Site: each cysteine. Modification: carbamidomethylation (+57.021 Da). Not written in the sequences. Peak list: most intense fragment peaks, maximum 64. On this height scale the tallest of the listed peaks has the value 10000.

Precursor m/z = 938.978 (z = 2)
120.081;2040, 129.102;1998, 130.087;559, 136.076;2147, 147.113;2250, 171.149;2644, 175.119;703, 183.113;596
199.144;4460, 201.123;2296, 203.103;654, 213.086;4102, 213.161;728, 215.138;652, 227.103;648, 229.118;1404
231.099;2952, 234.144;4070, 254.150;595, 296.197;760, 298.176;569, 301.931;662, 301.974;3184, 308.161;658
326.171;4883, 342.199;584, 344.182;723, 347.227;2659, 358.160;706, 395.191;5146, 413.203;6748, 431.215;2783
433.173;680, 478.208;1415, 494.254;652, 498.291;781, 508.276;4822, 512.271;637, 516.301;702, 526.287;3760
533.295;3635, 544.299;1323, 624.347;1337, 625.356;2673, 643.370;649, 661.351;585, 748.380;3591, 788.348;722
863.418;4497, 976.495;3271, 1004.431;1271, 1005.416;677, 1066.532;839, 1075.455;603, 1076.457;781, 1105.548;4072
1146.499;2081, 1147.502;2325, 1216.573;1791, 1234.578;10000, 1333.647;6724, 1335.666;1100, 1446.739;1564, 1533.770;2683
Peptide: ETISLVEELDSQGEISK
Conf.: highly likely
Alternative assignments: nothing close
Mods: none; Formula: C79H133N19O33; Matched intensity: 67%; Backbone bonds with an ion: 14 of 16; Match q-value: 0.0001; Precursor neutral mass: 1875.941 Da; Residues the ladder does not order: E1-T2, G13-E14
Fragment assignments: 129.102 y1-H2O | 130.087 y1-NH3 | 147.113 y1 | 183.113 int IS-H2O | 201.123 int IS | 203.103 a2 | 213.086 b2-H2O | 213.161 int LV | 215.138 int TI | 229.118 int VE | 231.099 b2 | 234.144 y2 | 326.171 b3-H2O | 344.182 b3 | 347.227 y3 | 358.160 int VEE | 413.203 b4-H2O | 431.215 b4 | 516.301 a5 | 526.287 b5-H2O | 533.295 y5 | 544.299 b5 | 625.356 b6-H2O | 643.370 b6 | 661.351 y6 | 748.380 y7 | 863.418 y8 | 976.495 y9 | 1105.548 y10 | 1216.573 b11 | 1234.578 y11 | 1333.647 y12 | 1446.739 y13 | 1533.770 y14

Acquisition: Species: Arabidopsis thaliana. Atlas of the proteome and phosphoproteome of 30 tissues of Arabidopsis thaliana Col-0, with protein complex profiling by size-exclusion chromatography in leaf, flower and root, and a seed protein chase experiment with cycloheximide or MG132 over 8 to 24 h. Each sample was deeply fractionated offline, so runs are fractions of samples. Experimental condition: strain: Columbia-0; genotype: wild type. Digestion: trypsin. The spectra come from Q Exactive HF, and fragmentation was by HCD.